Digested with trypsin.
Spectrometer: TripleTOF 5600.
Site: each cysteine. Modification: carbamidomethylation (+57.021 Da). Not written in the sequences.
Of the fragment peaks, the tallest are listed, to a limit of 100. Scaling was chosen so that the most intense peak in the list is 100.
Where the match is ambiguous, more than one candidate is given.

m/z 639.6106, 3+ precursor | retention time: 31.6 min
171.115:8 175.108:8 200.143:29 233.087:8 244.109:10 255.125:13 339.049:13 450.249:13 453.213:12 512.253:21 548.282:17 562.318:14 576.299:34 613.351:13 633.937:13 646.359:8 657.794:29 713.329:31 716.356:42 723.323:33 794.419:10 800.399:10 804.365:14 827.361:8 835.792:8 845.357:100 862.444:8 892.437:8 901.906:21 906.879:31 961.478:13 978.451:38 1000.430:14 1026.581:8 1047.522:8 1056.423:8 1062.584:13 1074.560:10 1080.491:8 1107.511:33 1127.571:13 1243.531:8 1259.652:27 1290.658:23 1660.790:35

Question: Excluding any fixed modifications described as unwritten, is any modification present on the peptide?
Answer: No modification to report.

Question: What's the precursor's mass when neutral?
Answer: In daltons, 1915.810, from (m/z − 1.00728) × 3.

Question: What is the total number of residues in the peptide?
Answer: The peptide is 15 residues long.

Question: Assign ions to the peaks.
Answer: 200.14 [a2]; 576.30 [y4]; 633.94 [p-NH3+++]; 657.79 [y10++]; 713.33 [y5]; 723.32 [y11++]; 845.36 [y13++]; 901.91 [y14++]; 1000.43 [b9-H2O]; 1243.53 [y9]

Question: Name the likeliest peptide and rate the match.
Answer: NLDEMAQDTWHWQSR
Probability: 0.99
Other contenders: nothing close

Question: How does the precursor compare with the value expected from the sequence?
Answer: The mass error is -9.0 ppm, as the calculated m/z is 639.6163.

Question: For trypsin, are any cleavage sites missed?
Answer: Count: 0.

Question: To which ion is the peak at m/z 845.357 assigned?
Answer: m/z 845.357: y13++, the last 13 residues (DEMAQDTWHWQSR), charge 2+.

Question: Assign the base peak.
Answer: Ion: y13++. m/z: 845.357. Corresponds to the last 13 residues (DEMAQDTWHWQSR), charge 2+.